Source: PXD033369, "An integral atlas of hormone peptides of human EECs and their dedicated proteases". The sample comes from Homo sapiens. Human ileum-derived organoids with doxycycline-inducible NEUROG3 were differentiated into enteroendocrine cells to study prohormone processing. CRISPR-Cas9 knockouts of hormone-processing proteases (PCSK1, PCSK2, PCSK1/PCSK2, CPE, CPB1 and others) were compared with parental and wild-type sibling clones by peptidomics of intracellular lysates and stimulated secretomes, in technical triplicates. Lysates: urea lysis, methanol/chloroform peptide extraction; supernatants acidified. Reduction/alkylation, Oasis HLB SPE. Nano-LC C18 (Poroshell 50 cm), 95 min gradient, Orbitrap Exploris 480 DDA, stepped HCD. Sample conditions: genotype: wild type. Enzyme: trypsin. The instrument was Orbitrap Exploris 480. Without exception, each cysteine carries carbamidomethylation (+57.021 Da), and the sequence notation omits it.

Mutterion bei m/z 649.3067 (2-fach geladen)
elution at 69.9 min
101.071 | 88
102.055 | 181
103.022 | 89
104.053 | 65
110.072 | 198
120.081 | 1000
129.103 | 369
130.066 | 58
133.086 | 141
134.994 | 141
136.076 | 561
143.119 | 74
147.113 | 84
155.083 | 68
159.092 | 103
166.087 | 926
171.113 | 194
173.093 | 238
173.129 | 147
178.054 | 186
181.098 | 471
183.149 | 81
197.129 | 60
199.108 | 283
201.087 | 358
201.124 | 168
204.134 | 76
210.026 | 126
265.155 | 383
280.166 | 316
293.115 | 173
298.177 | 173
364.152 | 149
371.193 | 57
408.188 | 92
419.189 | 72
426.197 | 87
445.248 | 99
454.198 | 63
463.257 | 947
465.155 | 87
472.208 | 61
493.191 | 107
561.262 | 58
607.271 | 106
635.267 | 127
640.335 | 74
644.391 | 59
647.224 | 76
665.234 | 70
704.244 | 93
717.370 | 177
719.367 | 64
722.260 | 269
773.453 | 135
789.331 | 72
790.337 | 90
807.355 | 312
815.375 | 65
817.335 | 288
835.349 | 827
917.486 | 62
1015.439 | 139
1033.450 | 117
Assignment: AEYEGDGIPTVF (0.99)
Modifications: none; Precursor mass error: +8.8 ppm; Share of listed intensity explained: 70%; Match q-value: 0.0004; Protein: Bifunctional phosphoribosylaminoimidazole carboxylase/phosphoribosylaminoimidazole succinocarboxamide synthetase (PAICS, P22234); Residues: 314-325; Taxon: Homo sapiens; Measured neutral mass: 1296.599 Da; Cleavage: one end was not made by the enzyme
Identified fragments:
101.071 | 88 "unassigned"
102.055 | 181 "imm E"
103.022 | 89 "unassigned"
104.053 | 65 "unassigned"
110.072 | 198 "unassigned"
120.081 | 1000 "imm F"
129.103 | 369 "unassigned"
130.066 | 58 "unassigned"
133.086 | 141 "unassigned"
134.994 | 141 "unassigned"
136.076 | 561 "imm Y"
143.119 | 74 "int(GI-CO)"
147.113 | 84 "unassigned"
155.083 | 68 "unassigned"
159.092 | 103 "unassigned"
166.087 | 926 "y1"
171.113 | 194 "int(GI)"
173.093 | 238 "a2"
173.129 | 147 "int(TV-CO)"
178.054 | 186 "unassigned"
181.098 | 471 "int(PT-H2O)"
183.149 | 81 "unassigned"
197.129 | 60 "unassigned"
199.108 | 283 "int(PT)"
201.087 | 358 "b2"
201.124 | 168 "int(TV)"
204.134 | 76 "unassigned"
210.026 | 126 "unassigned"
265.155 | 383 "y2"
280.166 | 316 "int(PTV-H2O)"
293.115 | 173 "int(EY)"
298.177 | 173 "int(PTV)"
364.152 | 149 "b3"
371.193 | 57 "unassigned"
408.188 | 92 "unassigned"
419.189 | 72 "unassigned"
426.197 | 87 "unassigned"
445.248 | 99 "y4-H2O"
454.198 | 63 "unassigned"
463.257 | 947 "y4"
465.155 | 87 "unassigned"
472.208 | 61 "unassigned"
493.191 | 107 "b4"
561.262 | 58 "unassigned"
607.271 | 106 "unassigned"
635.267 | 127 "unassigned"
640.335 | 74 "unassigned"
644.391 | 59 "unassigned"
647.224 | 76 "unassigned"
665.234 | 70 "unassigned"
704.244 | 93 "unassigned"
717.370 | 177 "unassigned"
719.367 | 64 "unassigned"
722.260 | 269 "b7"
773.453 | 135 "unassigned"
789.331 | 72 "unassigned"
790.337 | 90 "unassigned"
807.355 | 312 "a8"
815.375 | 65 "unassigned"
817.335 | 288 "b8-H2O"
835.349 | 827 "b8"
917.486 | 62 "unassigned"
1015.439 | 139 "b10-H2O"
1033.450 | 117 "b10"